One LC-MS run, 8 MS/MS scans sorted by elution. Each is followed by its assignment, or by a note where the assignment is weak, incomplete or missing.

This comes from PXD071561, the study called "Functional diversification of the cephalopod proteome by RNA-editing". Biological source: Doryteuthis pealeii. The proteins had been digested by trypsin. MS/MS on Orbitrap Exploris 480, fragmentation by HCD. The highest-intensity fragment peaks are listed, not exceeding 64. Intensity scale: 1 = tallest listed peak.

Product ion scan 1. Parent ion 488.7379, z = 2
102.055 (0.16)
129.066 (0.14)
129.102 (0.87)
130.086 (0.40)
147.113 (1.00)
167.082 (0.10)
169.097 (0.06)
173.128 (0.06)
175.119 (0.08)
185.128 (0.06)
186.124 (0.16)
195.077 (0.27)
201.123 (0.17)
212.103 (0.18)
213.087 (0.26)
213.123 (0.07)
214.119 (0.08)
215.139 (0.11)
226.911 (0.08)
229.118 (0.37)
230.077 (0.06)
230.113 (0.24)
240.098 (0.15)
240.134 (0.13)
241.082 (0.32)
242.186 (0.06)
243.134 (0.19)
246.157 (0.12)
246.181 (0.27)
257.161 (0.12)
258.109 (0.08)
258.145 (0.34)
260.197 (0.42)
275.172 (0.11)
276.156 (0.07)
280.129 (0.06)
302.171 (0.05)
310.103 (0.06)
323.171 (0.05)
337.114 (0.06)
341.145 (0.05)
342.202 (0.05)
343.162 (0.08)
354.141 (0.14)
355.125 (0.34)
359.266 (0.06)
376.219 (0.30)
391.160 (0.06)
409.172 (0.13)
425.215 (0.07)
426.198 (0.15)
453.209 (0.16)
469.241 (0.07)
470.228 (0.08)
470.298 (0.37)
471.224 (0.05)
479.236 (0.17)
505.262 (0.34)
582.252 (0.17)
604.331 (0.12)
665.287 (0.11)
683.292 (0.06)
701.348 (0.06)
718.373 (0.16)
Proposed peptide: QENVETQK picked at isotope +1 (90%)
Fragment assignments:
102.055 (0.16) (imm(E))
129.066 (0.14) (unassigned)
129.102 (0.87) (y1-H2O)
130.086 (0.40) (y1-NH3)
147.113 (1.00) (y1)
167.082 (0.10) (unassigned)
169.097 (0.06) (unassigned)
173.128 (0.06) (unassigned)
175.119 (0.08) (unassigned)
185.128 (0.06) (unassigned)
186.124 (0.16) (int NV-CO)
195.077 (0.27) (unassigned)
201.123 (0.17) (int VE-CO)
212.103 (0.18) (unassigned)
213.087 (0.26) (unassigned)
213.123 (0.07) (unassigned)
214.119 (0.08) (int NV)
215.139 (0.11) (unassigned)
226.911 (0.08) (unassigned)
229.118 (0.37) (int VE)
230.077 (0.06) (unassigned)
230.113 (0.24) (a2)
240.098 (0.15) (b2-H2O)
240.134 (0.13) (unassigned)
241.082 (0.32) (b2-NH3)
242.186 (0.06) (unassigned)
243.134 (0.19) (unassigned)
246.157 (0.12) (unassigned)
246.181 (0.27) (unassigned)
257.161 (0.12) (y2-H2O)
258.109 (0.08) (b2)
258.145 (0.34) (y2-NH3)
260.197 (0.42) (unassigned)
275.172 (0.11) (y2)
276.156 (0.07) (unassigned)
280.129 (0.06) (unassigned)
302.171 (0.05) (unassigned)
310.103 (0.06) (unassigned)
323.171 (0.05) (unassigned)
337.114 (0.06) (unassigned)
341.145 (0.05) (unassigned)
342.202 (0.05) (unassigned)
343.162 (0.08) (int ENV)
354.141 (0.14) (b3-H2O)
355.125 (0.34) (b3-NH3)
359.266 (0.06) (unassigned)
376.219 (0.30) (y3)
391.160 (0.06) (unassigned)
409.172 (0.13) (unassigned)
425.215 (0.07) (unassigned)
426.198 (0.15) (unassigned)
453.209 (0.16) (b4-H2O)
469.241 (0.07) (unassigned)
470.228 (0.08) (unassigned)
470.298 (0.37) (unassigned)
471.224 (0.05) (b4)
479.236 (0.17) (precursor-H2O^2+)
505.262 (0.34) (y4)
582.252 (0.17) (b5-H2O)
604.331 (0.12) (y5)
665.287 (0.11) (unassigned)
683.292 (0.06) (unassigned)
701.348 (0.06) (y6-NH3)
718.373 (0.16) (y6)

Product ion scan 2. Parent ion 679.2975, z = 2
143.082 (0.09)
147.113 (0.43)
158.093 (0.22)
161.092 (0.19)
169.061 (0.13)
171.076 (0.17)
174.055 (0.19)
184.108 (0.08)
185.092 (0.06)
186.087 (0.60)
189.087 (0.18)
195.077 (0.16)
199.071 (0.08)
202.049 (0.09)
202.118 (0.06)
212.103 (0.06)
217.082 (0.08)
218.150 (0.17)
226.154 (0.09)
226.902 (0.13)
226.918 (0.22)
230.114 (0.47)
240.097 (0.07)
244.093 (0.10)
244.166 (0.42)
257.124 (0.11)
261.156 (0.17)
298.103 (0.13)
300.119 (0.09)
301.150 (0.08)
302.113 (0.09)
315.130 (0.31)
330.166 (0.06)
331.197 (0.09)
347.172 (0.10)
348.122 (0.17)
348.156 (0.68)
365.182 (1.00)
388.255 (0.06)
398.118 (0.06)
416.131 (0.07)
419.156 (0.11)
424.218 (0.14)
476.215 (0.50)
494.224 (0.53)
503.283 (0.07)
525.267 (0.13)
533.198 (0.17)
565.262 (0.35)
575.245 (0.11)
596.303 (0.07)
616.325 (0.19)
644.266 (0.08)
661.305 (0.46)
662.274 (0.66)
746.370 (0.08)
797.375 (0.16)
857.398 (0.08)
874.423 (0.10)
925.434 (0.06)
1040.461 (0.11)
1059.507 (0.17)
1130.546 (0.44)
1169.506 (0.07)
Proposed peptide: TSEDQSNATYNK (99%)
Fragment assignments:
143.082 (0.09) (unassigned)
147.113 (0.43) (y1)
158.093 (0.22) (unassigned)
161.092 (0.19) (a2)
169.061 (0.13) (unassigned)
171.076 (0.17) (b2-H2O)
174.055 (0.19) (unassigned)
184.108 (0.08) (unassigned)
185.092 (0.06) (unassigned)
186.087 (0.60) (unassigned)
189.087 (0.18) (b2)
195.077 (0.16) (unassigned)
199.071 (0.08) (unassigned)
202.049 (0.09) (unassigned)
202.118 (0.06) (unassigned)
212.103 (0.06) (unassigned)
217.082 (0.08) (unassigned)
218.150 (0.17) (unassigned)
226.154 (0.09) (unassigned)
226.902 (0.13) (unassigned)
226.918 (0.22) (unassigned)
230.114 (0.47) (unassigned)
240.097 (0.07) (unassigned)
244.093 (0.10) (unassigned)
244.166 (0.42) (unassigned)
257.124 (0.11) (unassigned)
261.156 (0.17) (y2)
298.103 (0.13) (unassigned)
300.119 (0.09) (b3-H2O)
301.150 (0.08) (unassigned)
302.113 (0.09) (unassigned)
315.130 (0.31) (unassigned)
330.166 (0.06) (unassigned)
331.197 (0.09) (unassigned)
347.172 (0.10) (unassigned)
348.122 (0.17) (unassigned)
348.156 (0.68) (unassigned)
365.182 (1.00) (unassigned)
388.255 (0.06) (unassigned)
398.118 (0.06) (unassigned)
416.131 (0.07) (unassigned)
419.156 (0.11) (unassigned)
424.218 (0.14) (y3)
476.215 (0.50) (unassigned)
494.224 (0.53) (unassigned)
503.283 (0.07) (unassigned)
525.267 (0.13) (y4)
533.198 (0.17) (unassigned)
565.262 (0.35) (unassigned)
575.245 (0.11) (unassigned)
596.303 (0.07) (y5)
616.325 (0.19) (unassigned)
644.266 (0.08) (unassigned)
661.305 (0.46) (unassigned)
662.274 (0.66) (unassigned)
746.370 (0.08) (unassigned)
797.375 (0.16) (y7)
857.398 (0.08) (unassigned)
874.423 (0.10) (unassigned)
925.434 (0.06) (y8)
1040.461 (0.11) (y9)
1059.507 (0.17) (unassigned)
1130.546 (0.44) (unassigned)
1169.506 (0.07) (y10)

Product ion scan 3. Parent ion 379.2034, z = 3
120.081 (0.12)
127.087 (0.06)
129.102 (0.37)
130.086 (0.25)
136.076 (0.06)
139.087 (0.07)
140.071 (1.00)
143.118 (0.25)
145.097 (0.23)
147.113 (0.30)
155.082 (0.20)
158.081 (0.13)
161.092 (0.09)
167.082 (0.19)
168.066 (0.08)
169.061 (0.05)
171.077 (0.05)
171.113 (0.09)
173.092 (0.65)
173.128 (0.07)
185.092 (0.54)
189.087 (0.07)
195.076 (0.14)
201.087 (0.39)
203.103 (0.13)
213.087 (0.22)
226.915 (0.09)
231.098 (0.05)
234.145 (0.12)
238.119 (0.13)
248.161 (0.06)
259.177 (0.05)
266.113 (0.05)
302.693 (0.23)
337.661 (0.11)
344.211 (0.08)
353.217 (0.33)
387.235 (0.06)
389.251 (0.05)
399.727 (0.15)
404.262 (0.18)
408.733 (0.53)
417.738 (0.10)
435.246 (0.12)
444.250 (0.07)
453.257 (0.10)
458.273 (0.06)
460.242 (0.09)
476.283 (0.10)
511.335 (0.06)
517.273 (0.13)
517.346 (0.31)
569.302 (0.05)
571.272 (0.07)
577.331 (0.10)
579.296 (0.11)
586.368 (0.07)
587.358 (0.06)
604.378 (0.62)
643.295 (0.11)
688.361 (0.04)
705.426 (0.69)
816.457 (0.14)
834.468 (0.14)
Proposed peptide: ETAFIDKSPK (30%); or ATVERMGLMK (5%)
Fragment assignments for the leading candidate:
120.081 (0.12) (imm(F))
127.087 (0.06) (unassigned)
129.102 (0.37) (y1-H2O)
130.086 (0.25) (y1-NH3)
136.076 (0.06) (unassigned)
139.087 (0.07) (unassigned)
140.071 (1.00) (unassigned)
143.118 (0.25) (unassigned)
145.097 (0.23) (unassigned)
147.113 (0.30) (y1)
155.082 (0.20) (unassigned)
158.081 (0.13) (unassigned)
161.092 (0.09) (unassigned)
167.082 (0.19) (unassigned)
168.066 (0.08) (unassigned)
169.061 (0.05) (unassigned)
171.077 (0.05) (unassigned)
171.113 (0.09) (unassigned)
173.092 (0.65) (unassigned)
173.128 (0.07) (unassigned)
185.092 (0.54) (unassigned)
189.087 (0.07) (unassigned)
195.076 (0.14) (unassigned)
201.087 (0.39) (unassigned)
203.103 (0.13) (a2)
213.087 (0.22) (b2-H2O)
226.915 (0.09) (unassigned)
231.098 (0.05) (b2)
234.145 (0.12) (unassigned)
238.119 (0.13) (unassigned)
248.161 (0.06) (unassigned)
259.177 (0.05) (unassigned)
266.113 (0.05) (unassigned)
302.693 (0.23) (unassigned)
337.661 (0.11) (unassigned)
344.211 (0.08) (unassigned)
353.217 (0.33) (unassigned)
387.235 (0.06) (unassigned)
389.251 (0.05) (unassigned)
399.727 (0.15) (unassigned)
404.262 (0.18) (unassigned)
408.733 (0.53) (y7-H2O^2+)
417.738 (0.10) (y7^2+)
435.246 (0.12) (unassigned)
444.250 (0.07) (y8-H2O^2+)
453.257 (0.10) (y8^2+)
458.273 (0.06) (unassigned)
460.242 (0.09) (unassigned)
476.283 (0.10) (unassigned)
511.335 (0.06) (unassigned)
517.273 (0.13) (unassigned)
517.346 (0.31) (unassigned)
569.302 (0.05) (unassigned)
571.272 (0.07) (unassigned)
577.331 (0.10) (unassigned)
579.296 (0.11) (unassigned)
586.368 (0.07) (unassigned)
587.358 (0.06) (unassigned)
604.378 (0.62) (unassigned)
643.295 (0.11) (unassigned)
688.361 (0.04) (unassigned)
705.426 (0.69) (unassigned)
816.457 (0.14) (y7-H2O)
834.468 (0.14) (y7)

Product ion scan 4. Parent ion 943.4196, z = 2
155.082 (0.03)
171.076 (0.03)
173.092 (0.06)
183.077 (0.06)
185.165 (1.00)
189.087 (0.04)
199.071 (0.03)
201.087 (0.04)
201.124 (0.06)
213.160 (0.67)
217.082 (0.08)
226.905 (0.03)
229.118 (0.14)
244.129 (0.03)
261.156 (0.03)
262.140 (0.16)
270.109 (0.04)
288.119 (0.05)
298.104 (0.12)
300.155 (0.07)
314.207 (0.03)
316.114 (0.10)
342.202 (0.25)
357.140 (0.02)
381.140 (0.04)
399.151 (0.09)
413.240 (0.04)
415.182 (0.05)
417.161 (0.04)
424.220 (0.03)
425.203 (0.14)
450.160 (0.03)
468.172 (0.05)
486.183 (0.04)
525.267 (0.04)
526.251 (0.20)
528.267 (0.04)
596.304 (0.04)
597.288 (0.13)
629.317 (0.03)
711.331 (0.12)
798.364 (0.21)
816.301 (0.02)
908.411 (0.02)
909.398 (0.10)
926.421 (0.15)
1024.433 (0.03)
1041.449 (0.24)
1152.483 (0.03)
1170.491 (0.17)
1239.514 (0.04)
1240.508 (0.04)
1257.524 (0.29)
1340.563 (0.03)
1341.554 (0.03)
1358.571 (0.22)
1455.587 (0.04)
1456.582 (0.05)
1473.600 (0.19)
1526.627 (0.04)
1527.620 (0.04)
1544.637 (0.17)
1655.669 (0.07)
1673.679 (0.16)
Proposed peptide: IVEADTSEDQSNATYN[Deamidated]K (75%); or IVEADTSEDQSN[Deamidated]ATYNK (20%)
Fragment assignments for the leading candidate:
155.082 (0.03) (int AT-H2O)
171.076 (0.03) (int TS-H2O)
173.092 (0.06) (int AT)
183.077 (0.06) (int EA-H2O)
185.165 (1.00) (a2)
189.087 (0.04) (int TS)
199.071 (0.03) (int DT-H2O)
201.087 (0.04) (int EA)
201.124 (0.06) (int VE-CO)
213.160 (0.67) (b2)
217.082 (0.08) (int DT)
226.905 (0.03) (unassigned)
229.118 (0.14) (int VE)
244.129 (0.03) (y2-H2O)
261.156 (0.03) (unassigned)
262.140 (0.16) (y2)
270.109 (0.04) (int ADT-H2O)
288.119 (0.05) (int ADT)
298.104 (0.12) (int EAD-H2O)
300.155 (0.07) (int VEA)
314.207 (0.03) (a3)
316.114 (0.10) (int EAD)
342.202 (0.25) (b3)
357.140 (0.02) (unassigned)
381.140 (0.04) (unassigned)
399.151 (0.09) (unassigned)
413.240 (0.04) (b4)
415.182 (0.05) (int VEAD)
417.161 (0.04) (int EADT)
424.220 (0.03) (unassigned)
425.203 (0.14) (y3)
450.160 (0.03) (unassigned)
468.172 (0.05) (unassigned)
486.183 (0.04) (unassigned)
525.267 (0.04) (unassigned)
526.251 (0.20) (y4)
528.267 (0.04) (b5)
596.304 (0.04) (unassigned)
597.288 (0.13) (y5)
629.317 (0.03) (b6)
711.331 (0.12) (y6)
798.364 (0.21) (y7)
816.301 (0.02) (unassigned)
908.411 (0.02) (y8-H2O)
909.398 (0.10) (y8-NH3)
926.421 (0.15) (y8)
1024.433 (0.03) (unassigned)
1041.449 (0.24) (y9)
1152.483 (0.03) (y10-H2O)
1170.491 (0.17) (y10)
1239.514 (0.04) (y11-H2O)
1240.508 (0.04) (y11-NH3)
1257.524 (0.29) (y11)
1340.563 (0.03) (y12-H2O)
1341.554 (0.03) (y12-NH3)
1358.571 (0.22) (y12)
1455.587 (0.04) (y13-H2O)
1456.582 (0.05) (y13-NH3)
1473.600 (0.19) (y13)
1526.627 (0.04) (y14-H2O)
1527.620 (0.04) (y14-NH3)
1544.637 (0.17) (y14)
1655.669 (0.07) (y15-H2O)
1673.679 (0.16) (y15)

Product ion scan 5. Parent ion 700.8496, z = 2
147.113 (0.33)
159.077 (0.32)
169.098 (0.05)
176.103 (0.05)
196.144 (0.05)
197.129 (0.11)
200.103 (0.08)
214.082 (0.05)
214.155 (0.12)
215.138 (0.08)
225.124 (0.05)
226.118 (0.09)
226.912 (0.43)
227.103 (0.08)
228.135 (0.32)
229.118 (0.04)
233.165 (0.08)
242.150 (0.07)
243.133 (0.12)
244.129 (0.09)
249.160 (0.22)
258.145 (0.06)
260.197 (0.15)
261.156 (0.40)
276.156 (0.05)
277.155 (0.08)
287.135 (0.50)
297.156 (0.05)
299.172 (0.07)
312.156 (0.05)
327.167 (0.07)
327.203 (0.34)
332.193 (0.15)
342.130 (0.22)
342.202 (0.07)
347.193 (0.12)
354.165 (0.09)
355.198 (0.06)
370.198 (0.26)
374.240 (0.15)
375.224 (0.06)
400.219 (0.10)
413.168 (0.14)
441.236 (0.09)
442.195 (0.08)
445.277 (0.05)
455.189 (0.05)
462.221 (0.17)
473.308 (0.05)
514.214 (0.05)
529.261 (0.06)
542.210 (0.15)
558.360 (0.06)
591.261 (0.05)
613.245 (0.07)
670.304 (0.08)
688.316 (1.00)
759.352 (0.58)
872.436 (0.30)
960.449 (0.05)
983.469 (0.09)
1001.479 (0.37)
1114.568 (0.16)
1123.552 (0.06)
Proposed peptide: SAQIELAPEDAEK (99%)
Fragment assignments:
147.113 (0.33) (y1)
159.077 (0.32) (b2)
169.098 (0.05) (int AP)
176.103 (0.05) (unassigned)
196.144 (0.05) (unassigned)
197.129 (0.11) (unassigned)
200.103 (0.08) (int AQ)
214.082 (0.05) (unassigned)
214.155 (0.12) (int QI-CO)
215.138 (0.08) (int IE-CO)
225.124 (0.05) (int IE-H2O)
226.118 (0.09) (unassigned)
226.912 (0.43) (unassigned)
227.103 (0.08) (int PE)
228.135 (0.32) (unassigned)
229.118 (0.04) (unassigned)
233.165 (0.08) (unassigned)
242.150 (0.07) (int QI)
243.133 (0.12) (int IE)
244.129 (0.09) (unassigned)
249.160 (0.22) (unassigned)
258.145 (0.06) (y2-H2O)
260.197 (0.15) (unassigned)
261.156 (0.40) (unassigned)
276.156 (0.05) (y2)
277.155 (0.08) (unassigned)
287.135 (0.50) (b3)
297.156 (0.05) (unassigned)
299.172 (0.07) (unassigned)
312.156 (0.05) (unassigned)
327.167 (0.07) (unassigned)
327.203 (0.34) (unassigned)
332.193 (0.15) (unassigned)
342.130 (0.22) (int PED)
342.202 (0.07) (unassigned)
347.193 (0.12) (y3)
354.165 (0.09) (unassigned)
355.198 (0.06) (unassigned)
370.198 (0.26) (unassigned)
374.240 (0.15) (unassigned)
375.224 (0.06) (unassigned)
400.219 (0.10) (b4)
413.168 (0.14) (int APED)
441.236 (0.09) (unassigned)
442.195 (0.08) (unassigned)
445.277 (0.05) (unassigned)
455.189 (0.05) (unassigned)
462.221 (0.17) (y4)
473.308 (0.05) (unassigned)
514.214 (0.05) (unassigned)
529.261 (0.06) (b5)
542.210 (0.15) (int PEDAE)
558.360 (0.06) (unassigned)
591.261 (0.05) (y5)
613.245 (0.07) (unassigned)
670.304 (0.08) (y6-H2O)
688.316 (1.00) (y6)
759.352 (0.58) (y7)
872.436 (0.30) (y8)
960.449 (0.05) (unassigned)
983.469 (0.09) (y9-H2O)
1001.479 (0.37) (y9)
1114.568 (0.16) (y10)
1123.552 (0.06) (unassigned)

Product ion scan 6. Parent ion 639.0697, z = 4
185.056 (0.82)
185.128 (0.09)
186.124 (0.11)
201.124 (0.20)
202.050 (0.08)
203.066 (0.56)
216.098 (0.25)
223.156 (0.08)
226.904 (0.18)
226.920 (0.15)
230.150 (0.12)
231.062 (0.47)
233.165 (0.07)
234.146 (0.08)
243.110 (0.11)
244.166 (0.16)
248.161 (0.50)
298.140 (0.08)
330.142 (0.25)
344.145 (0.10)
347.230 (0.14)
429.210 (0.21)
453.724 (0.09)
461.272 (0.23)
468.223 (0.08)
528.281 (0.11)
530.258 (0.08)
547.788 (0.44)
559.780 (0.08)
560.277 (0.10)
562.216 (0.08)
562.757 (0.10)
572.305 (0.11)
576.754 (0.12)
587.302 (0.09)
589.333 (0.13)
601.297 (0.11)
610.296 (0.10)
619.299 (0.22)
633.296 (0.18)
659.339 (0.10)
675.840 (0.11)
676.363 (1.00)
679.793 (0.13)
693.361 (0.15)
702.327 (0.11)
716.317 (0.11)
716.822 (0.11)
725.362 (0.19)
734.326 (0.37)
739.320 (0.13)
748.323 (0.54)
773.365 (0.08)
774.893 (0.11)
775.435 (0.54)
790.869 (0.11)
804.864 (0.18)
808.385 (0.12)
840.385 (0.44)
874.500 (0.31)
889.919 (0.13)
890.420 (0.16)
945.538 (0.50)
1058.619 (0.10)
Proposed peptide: DDLW[Dioxidation]VEM[Oxidation]RHQHIAVVSQNVTK (85%)
Fragment assignments:
185.056 (0.82) (unassigned)
185.128 (0.09) (int IA)
186.124 (0.11) (unassigned)
201.124 (0.20) (int VT)
202.050 (0.08) (unassigned)
203.066 (0.56) (a2)
216.098 (0.25) (int SQ)
223.156 (0.08) (unassigned)
226.904 (0.18) (unassigned)
226.920 (0.15) (unassigned)
230.150 (0.12) (y2-H2O)
231.062 (0.47) (b2)
233.165 (0.07) (unassigned)
234.146 (0.08) (unassigned)
243.110 (0.11) (int QN)
244.166 (0.16) (unassigned)
248.161 (0.50) (y2)
298.140 (0.08) (unassigned)
330.142 (0.25) (int SQN)
344.145 (0.10) (b3)
347.230 (0.14) (y3)
429.210 (0.21) (int VSQN)
453.724 (0.09) (unassigned)
461.272 (0.23) (y4)
468.223 (0.08) (unassigned)
528.281 (0.11) (unassigned)
530.258 (0.08) (unassigned)
547.788 (0.44) (unassigned)
559.780 (0.08) (unassigned)
560.277 (0.10) (unassigned)
562.216 (0.08) (b4)
562.757 (0.10) (unassigned)
572.305 (0.11) (y5-NH3)
576.754 (0.12) (unassigned)
587.302 (0.09) (unassigned)
589.333 (0.13) (y5)
601.297 (0.11) (unassigned)
610.296 (0.10) (unassigned)
619.299 (0.22) (unassigned)
633.296 (0.18) (unassigned)
659.339 (0.10) (y6-NH3)
675.840 (0.11) (unassigned)
676.363 (1.00) (y6)
679.793 (0.13) (b10^2+)
693.361 (0.15) (unassigned)
702.327 (0.11) (unassigned)
716.317 (0.11) (unassigned)
716.822 (0.11) (unassigned)
725.362 (0.19) (unassigned)
734.326 (0.37) (unassigned)
739.320 (0.13) (b11-H2O^2+)
748.323 (0.54) (b11^2+)
773.365 (0.08) (unassigned)
774.893 (0.11) (unassigned)
775.435 (0.54) (y7)
790.869 (0.11) (unassigned)
804.864 (0.18) (b12^2+)
808.385 (0.12) (unassigned)
840.385 (0.44) (b13^2+)
874.500 (0.31) (y8)
889.919 (0.13) (b14^2+)
890.420 (0.16) (b14^2+ 13C)
945.538 (0.50) (y9)
1058.619 (0.10) (y10)

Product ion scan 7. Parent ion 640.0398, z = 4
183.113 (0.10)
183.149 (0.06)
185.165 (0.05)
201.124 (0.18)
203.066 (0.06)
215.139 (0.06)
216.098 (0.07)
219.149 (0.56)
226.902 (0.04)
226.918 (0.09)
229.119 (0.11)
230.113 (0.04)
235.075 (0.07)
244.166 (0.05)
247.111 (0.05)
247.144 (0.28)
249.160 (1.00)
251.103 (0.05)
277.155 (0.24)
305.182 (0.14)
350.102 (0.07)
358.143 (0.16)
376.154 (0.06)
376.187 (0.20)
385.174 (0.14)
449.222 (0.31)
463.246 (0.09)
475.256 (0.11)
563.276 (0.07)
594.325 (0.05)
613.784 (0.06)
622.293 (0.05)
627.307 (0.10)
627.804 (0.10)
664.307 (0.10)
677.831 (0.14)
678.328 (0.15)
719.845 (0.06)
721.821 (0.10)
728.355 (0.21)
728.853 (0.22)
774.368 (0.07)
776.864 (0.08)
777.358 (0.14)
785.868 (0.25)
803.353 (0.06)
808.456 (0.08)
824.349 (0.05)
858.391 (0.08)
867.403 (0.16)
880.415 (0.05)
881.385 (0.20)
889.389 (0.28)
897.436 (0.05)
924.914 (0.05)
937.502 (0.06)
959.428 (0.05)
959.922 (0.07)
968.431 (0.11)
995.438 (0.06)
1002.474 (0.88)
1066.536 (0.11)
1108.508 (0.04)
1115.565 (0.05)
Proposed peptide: FVEVM[Oxidation]SDYN[Deamidated]TTQIDYRDRC[Carbamidomethyl]K (90%); or FVEVM[Oxidation]SDYNTTQ[Deamidated]IDYRDRC[Carbamidomethyl]K (10%)
Fragment assignments for the leading candidate:
183.113 (0.10) (unassigned)
183.149 (0.06) (unassigned)
185.165 (0.05) (unassigned)
201.124 (0.18) (unassigned)
203.066 (0.06) (unassigned)
215.139 (0.06) (unassigned)
216.098 (0.07) (unassigned)
219.149 (0.56) (a2)
226.902 (0.04) (unassigned)
226.918 (0.09) (unassigned)
229.119 (0.11) (unassigned)
230.113 (0.04) (unassigned)
235.075 (0.07) (unassigned)
244.166 (0.05) (unassigned)
247.111 (0.05) (unassigned)
247.144 (0.28) (b2)
249.160 (1.00) (unassigned)
251.103 (0.05) (unassigned)
277.155 (0.24) (unassigned)
305.182 (0.14) (unassigned)
350.102 (0.07) (int M[Oxidation]SD)
358.143 (0.16) (int EVM[Oxidation]-H2O)
376.154 (0.06) (int EVM[Oxidation])
376.187 (0.20) (b3)
385.174 (0.14) (unassigned)
449.222 (0.31) (y6^2+)
463.246 (0.09) (y3)
475.256 (0.11) (b4)
563.276 (0.07) (y8^2+)
594.325 (0.05) (unassigned)
613.784 (0.06) (unassigned)
622.293 (0.05) (b5)
627.307 (0.10) (y9^2+)
627.804 (0.10) (y9^2+ 13C)
664.307 (0.10) (unassigned)
677.831 (0.14) (y10^2+)
678.328 (0.15) (y10^2+ 13C)
719.845 (0.06) (y11-NH3^2+)
721.821 (0.10) (unassigned)
728.355 (0.21) (y11^2+)
728.853 (0.22) (y11^2+ 13C)
774.368 (0.07) (unassigned)
776.864 (0.08) (y12-H2O^2+)
777.358 (0.14) (y12-NH3^2+)
785.868 (0.25) (y12^2+)
803.353 (0.06) (unassigned)
808.456 (0.08) (unassigned)
824.349 (0.05) (b7)
858.391 (0.08) (y13-H2O^2+)
867.403 (0.16) (y13^2+)
880.415 (0.05) (y6-NH3)
881.385 (0.20) (unassigned)
889.389 (0.28) (unassigned)
897.436 (0.05) (y6)
924.914 (0.05) (y14^2+)
937.502 (0.06) (unassigned)
959.428 (0.05) (y15-H2O^2+)
959.922 (0.07) (y15-NH3^2+)
968.431 (0.11) (y15^2+)
995.438 (0.06) (y7-NH3)
1002.474 (0.88) (unassigned)
1066.536 (0.11) (unassigned)
1108.508 (0.04) (unassigned)
1115.565 (0.05) (unassigned)

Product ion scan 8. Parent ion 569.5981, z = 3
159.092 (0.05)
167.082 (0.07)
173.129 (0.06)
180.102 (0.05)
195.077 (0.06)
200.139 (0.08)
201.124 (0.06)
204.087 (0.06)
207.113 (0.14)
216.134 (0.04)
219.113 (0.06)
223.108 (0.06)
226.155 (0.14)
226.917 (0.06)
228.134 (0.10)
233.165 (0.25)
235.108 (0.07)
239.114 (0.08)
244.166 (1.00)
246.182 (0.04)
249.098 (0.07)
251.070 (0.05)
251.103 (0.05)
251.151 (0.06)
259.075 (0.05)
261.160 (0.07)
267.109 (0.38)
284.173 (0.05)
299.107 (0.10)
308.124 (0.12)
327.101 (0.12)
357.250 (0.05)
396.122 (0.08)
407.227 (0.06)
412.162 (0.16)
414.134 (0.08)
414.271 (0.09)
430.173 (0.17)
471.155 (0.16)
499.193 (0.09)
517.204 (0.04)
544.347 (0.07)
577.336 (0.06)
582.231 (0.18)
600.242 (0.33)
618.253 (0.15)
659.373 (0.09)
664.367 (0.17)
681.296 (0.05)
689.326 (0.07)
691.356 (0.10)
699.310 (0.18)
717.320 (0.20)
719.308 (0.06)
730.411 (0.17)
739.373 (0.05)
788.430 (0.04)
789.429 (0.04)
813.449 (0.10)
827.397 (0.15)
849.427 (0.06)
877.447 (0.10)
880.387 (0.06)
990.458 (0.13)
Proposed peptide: HEYSTVYM[Dioxidation]SYGIPK (90%)
Fragment assignments:
159.092 (0.05) (unassigned)
167.082 (0.07) (unassigned)
173.129 (0.06) (int TV-CO)
180.102 (0.05) (unassigned)
195.077 (0.06) (unassigned)
200.139 (0.08) (unassigned)
201.124 (0.06) (int TV)
204.087 (0.06) (unassigned)
207.113 (0.14) (unassigned)
216.134 (0.04) (unassigned)
219.113 (0.06) (unassigned)
223.108 (0.06) (int YS-CO)
226.155 (0.14) (y2-H2O)
226.917 (0.06) (unassigned)
228.134 (0.10) (unassigned)
233.165 (0.25) (unassigned)
235.108 (0.07) (unassigned)
239.114 (0.08) (a2)
244.166 (1.00) (y2)
246.182 (0.04) (unassigned)
249.098 (0.07) (b2-H2O)
251.070 (0.05) (int M[Dioxidation]S)
251.103 (0.05) (int YS)
251.151 (0.06) (unassigned)
259.075 (0.05) (unassigned)
261.160 (0.07) (unassigned)
267.109 (0.38) (b2)
284.173 (0.05) (unassigned)
299.107 (0.10) (int YM[Dioxidation]-CO)
308.124 (0.12) (int SYG)
327.101 (0.12) (int YM[Dioxidation])
357.250 (0.05) (y3)
396.122 (0.08) (int YM[Dioxidation]S-H2O)
407.227 (0.06) (unassigned)
412.162 (0.16) (b3-H2O)
414.134 (0.08) (int YM[Dioxidation]S)
414.271 (0.09) (y4)
430.173 (0.17) (b3)
471.155 (0.16) (int M[Dioxidation]SYG)
499.193 (0.09) (b4-H2O)
517.204 (0.04) (b4)
544.347 (0.07) (unassigned)
577.336 (0.06) (y5)
582.231 (0.18) (unassigned)
600.242 (0.33) (b5-H2O)
618.253 (0.15) (b5)
659.373 (0.09) (unassigned)
664.367 (0.17) (y6)
681.296 (0.05) (unassigned)
689.326 (0.07) (a6)
691.356 (0.10) (unassigned)
699.310 (0.18) (b6-H2O)
717.320 (0.20) (b6)
719.308 (0.06) (unassigned)
730.411 (0.17) (unassigned)
739.373 (0.05) (unassigned)
788.430 (0.04) (unassigned)
789.429 (0.04) (unassigned)
813.449 (0.10) (unassigned)
827.397 (0.15) (y7)
849.427 (0.06) (unassigned)
877.447 (0.10) (unassigned)
880.387 (0.06) (b7)
990.458 (0.13) (y8)